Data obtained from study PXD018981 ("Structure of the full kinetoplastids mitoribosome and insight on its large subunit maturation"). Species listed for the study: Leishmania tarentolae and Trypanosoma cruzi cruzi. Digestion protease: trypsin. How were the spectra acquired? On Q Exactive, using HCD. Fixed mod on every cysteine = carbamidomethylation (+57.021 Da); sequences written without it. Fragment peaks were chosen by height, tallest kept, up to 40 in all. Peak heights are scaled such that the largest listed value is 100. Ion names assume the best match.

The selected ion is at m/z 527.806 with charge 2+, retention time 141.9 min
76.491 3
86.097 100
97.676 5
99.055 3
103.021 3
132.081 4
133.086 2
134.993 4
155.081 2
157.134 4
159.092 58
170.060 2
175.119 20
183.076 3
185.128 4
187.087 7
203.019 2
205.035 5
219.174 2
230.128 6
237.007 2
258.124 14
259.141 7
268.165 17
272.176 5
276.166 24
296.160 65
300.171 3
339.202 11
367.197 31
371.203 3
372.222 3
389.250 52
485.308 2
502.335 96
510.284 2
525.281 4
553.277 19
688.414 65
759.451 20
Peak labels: L/I immonium 86.10; a2 155.08; internal AL-CO 157.13; W immonium 159.09; y1 175.12; b2 183.08; internal AL 185.13; internal AW-CO 230.13; internal AW 258.12; y2-NH3 259.14; a3 268.17; internal WL-CO 272.18; y2 276.17; b3 296.16; internal WL 300.17; a4 339.20; b4 367.20; y3-NH3 372.22; y3 389.25; y4-NH3 485.31; y4 502.34; a5 525.28; b5 553.28; y5 688.41; y6 759.45
Top hit: [-17.0265]-QALAWLLTR, probability 99%
Chemical formula: C50H79N13O12 | Matched intensity: 93%